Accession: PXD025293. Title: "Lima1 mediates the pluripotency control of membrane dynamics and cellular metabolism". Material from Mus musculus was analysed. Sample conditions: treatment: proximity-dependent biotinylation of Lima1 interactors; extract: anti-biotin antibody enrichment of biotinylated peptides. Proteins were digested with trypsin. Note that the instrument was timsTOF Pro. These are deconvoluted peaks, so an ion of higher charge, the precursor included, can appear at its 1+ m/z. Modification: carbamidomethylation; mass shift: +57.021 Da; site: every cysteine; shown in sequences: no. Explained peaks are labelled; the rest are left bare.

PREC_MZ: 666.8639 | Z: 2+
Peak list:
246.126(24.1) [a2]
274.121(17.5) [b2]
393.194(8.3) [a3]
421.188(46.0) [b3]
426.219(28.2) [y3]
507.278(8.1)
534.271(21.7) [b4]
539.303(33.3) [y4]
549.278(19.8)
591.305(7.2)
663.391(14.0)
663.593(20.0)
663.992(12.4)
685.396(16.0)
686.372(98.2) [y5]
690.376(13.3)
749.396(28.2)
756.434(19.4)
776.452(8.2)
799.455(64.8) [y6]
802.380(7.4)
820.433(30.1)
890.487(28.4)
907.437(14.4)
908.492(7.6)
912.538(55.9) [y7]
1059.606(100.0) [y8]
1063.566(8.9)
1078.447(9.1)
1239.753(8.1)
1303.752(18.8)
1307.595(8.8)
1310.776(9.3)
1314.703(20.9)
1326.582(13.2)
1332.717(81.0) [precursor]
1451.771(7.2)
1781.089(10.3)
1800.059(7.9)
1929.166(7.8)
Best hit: CIFLLFINHR
Match probability: 99%
Next best: none found
PTMs: only the fixed ones | Formula: C63H97N17O13S | Calculated mass: 1331.7172 Da | Mass error: -3.0 ppm | Intensity explained: 60% | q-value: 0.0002 | Residues the ladder does not order: C1-I2, N8-R10